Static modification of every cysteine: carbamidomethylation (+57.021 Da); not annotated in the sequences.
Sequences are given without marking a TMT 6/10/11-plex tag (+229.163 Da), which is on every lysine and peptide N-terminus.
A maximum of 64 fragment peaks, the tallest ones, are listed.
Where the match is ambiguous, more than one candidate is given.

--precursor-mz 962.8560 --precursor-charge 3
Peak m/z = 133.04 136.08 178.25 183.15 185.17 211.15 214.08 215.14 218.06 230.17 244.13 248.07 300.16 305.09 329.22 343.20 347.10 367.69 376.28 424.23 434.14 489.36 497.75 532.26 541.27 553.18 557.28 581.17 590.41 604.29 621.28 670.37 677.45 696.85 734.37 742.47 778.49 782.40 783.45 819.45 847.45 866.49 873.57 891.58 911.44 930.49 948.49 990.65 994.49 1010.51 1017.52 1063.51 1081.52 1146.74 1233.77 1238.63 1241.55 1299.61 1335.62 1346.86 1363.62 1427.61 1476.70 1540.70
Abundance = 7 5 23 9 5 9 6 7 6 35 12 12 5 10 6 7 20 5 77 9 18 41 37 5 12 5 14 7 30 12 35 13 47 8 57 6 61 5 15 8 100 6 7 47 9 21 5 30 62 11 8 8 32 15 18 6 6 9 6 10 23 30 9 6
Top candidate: EM[+15.9949]DLLM[+15.9949]SCGEIISGVVLTSTLK (confidence 0.99)
Modifications: oxidation on M2 and oxidation on M6
Formula: C118[13C]8H218N26[15N]2O41S3
Calculated monoisotopic mass: 2885.5206 Da
Precursor mass error: +8.9 ppm
Matched intensity: 81%
Cleavages seen: 17 of 21
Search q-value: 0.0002
Protein: Aspartokinase (Dhaf_3659, B8FQY9)
Protein positions: 70-91
Species: Desulfitobacterium hafniense
Fragment matches:
imm C(cam)	133.04
internal LT	215.14
internal CG	218.06
tag ion	230.17
internal SGV	244.13
internal SC	248.07
internal GEI	300.16
internal SCG	305.09
internal SGVV	343.20
internal CGE	347.10
y1+	376.28
internal SCGE	434.14
y2+	489.36
b3-CH4SO+	557.28
y3+	590.41
b3+	621.28
b4-CH4SO+	670.37
y4+	677.45
b4+	734.37
y5+	778.49
b5-CH4SO+	783.45
a5+	819.45
b5+	847.45
y6-H2O+	873.57
y6+	891.58
b6-CH4SO+	930.49
y7+	990.65
b6+	994.49
b7-CH4SO+	1017.52
b7-H2O+	1063.51
b7+	1081.52
y9+	1146.74
y10+	1233.77
b8+	1241.55
y11+	1346.86
b10-CH4SO+	1363.62
b10+	1427.61
b11-CH4SO+	1476.70
b11+	1540.70

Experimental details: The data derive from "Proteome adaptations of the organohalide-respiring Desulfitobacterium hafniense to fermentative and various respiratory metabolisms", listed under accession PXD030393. The sample under study is from Desulfitobacterium hafniense DCB-2. Proteolysis was carried out with trypsin. Spectra from Orbitrap Fusion Lumos, fragmentation method HCD.